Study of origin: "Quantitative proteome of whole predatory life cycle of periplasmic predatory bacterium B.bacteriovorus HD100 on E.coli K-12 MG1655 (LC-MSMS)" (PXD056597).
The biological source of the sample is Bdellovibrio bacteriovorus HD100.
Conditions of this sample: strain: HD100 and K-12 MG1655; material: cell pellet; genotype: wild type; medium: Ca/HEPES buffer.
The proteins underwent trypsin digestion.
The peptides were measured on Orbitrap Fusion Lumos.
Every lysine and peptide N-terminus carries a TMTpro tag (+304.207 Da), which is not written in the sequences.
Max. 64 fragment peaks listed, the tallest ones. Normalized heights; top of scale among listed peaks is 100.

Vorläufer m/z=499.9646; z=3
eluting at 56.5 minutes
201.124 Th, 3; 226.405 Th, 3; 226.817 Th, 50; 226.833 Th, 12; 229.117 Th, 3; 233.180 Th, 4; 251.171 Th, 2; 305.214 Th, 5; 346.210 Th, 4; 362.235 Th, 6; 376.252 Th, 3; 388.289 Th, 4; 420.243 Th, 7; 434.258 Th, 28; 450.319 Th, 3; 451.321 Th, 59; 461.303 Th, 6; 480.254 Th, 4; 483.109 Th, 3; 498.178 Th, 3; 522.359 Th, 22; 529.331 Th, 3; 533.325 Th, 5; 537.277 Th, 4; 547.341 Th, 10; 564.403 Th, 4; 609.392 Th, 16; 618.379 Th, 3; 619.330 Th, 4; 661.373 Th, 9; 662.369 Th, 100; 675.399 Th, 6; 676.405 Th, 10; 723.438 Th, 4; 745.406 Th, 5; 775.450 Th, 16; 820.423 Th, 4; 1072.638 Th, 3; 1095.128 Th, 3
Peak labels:
y1+ +K	451.321
y2+ +A	522.359
y3+ +S	609.392
y4+ +N	723.438
b1+ +E	434.258
b2+ +I	547.341
b3+ +D	662.369
b4+ +L	775.450
b2-H2O+	529.331
int(ID-CO)	201.124
int(ID)	229.117
tag ion	305.214
Matches:
1. EIDLNSAK (0.85)
2. EIDINSAK (0.15)
Mods: only the fixed ones
Elemental formula: C53[13C]14H114N12[15N]4O21
Calculated monoisotopic mass: 1496.8696 Da
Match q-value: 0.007
Precursor neutral mass: 1496.872 Da
Stretches of unproven order: none